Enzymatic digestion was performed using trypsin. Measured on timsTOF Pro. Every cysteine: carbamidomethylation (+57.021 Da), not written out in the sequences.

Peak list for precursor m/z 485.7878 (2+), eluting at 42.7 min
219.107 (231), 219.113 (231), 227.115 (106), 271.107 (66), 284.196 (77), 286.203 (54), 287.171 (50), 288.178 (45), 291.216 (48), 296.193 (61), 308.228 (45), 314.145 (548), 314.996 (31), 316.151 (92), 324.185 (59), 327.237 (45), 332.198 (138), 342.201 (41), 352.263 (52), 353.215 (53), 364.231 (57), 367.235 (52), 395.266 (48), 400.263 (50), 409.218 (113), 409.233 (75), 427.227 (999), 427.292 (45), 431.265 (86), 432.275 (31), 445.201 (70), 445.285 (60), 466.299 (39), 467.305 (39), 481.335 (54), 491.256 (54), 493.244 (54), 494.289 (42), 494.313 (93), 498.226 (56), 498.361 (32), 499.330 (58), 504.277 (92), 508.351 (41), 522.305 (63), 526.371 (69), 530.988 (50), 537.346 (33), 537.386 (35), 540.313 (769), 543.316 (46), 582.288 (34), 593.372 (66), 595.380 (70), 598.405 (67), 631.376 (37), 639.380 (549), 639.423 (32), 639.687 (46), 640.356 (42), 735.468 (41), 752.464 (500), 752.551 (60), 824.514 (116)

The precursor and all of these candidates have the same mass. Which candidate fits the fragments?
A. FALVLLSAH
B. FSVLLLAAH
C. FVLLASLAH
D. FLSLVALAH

Answer: A (FALVLLSAH). Totals of matched b and y ions: 9 for A, 1 for B, 3 for C and 2 for D.

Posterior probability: 0.99
Peak annotations: {"y2": 227.115, "y3": 314.145, "y4": 427.227, "y5": 540.313, "y6": 639.380, "y7": 752.464, "b2": 219.113, "b3": 332.198, "b4": 431.265, "y4-H2O": 409.218, "y5-H2O": 522.305, "b6-H2O": 639.423, "ALV internal": 284.196}